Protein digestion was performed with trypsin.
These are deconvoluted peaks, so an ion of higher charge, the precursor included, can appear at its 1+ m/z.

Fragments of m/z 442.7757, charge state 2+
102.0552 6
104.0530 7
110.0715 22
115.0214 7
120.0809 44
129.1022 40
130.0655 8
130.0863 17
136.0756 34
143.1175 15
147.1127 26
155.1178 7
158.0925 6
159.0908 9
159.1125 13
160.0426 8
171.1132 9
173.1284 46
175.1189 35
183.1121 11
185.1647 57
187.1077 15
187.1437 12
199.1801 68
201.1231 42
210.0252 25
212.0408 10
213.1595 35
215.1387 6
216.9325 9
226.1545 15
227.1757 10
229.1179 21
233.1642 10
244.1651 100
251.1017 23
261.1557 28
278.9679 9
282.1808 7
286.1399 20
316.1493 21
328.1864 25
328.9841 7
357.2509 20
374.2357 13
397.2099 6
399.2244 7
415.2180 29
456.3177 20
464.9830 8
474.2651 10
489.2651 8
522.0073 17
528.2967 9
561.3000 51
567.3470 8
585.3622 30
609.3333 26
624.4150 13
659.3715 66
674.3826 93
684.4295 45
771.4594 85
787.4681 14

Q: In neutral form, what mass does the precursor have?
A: Mass (neutral) 883.537 Da, computed as (m/z − 1.00728) × 2.

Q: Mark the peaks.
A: y1 147.1127; y2 244.1651; y3 357.2509; y4 456.3177; y5 585.3622; y6 684.4295; y7 771.4594; b2 201.1231; y1-H2O 129.1022; y1-NH3 130.0863; y2-H2O 226.1545; y5-H2O 567.3470; b2-H2O 183.1121; b3-H2O 282.1808; a2 173.1284; int. SVE 316.1493; int. VEV 328.1864; int. SVEV 415.2180; Imm-E 102.0552

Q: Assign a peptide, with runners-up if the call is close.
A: LSVEVLPK
Confidence: 0.99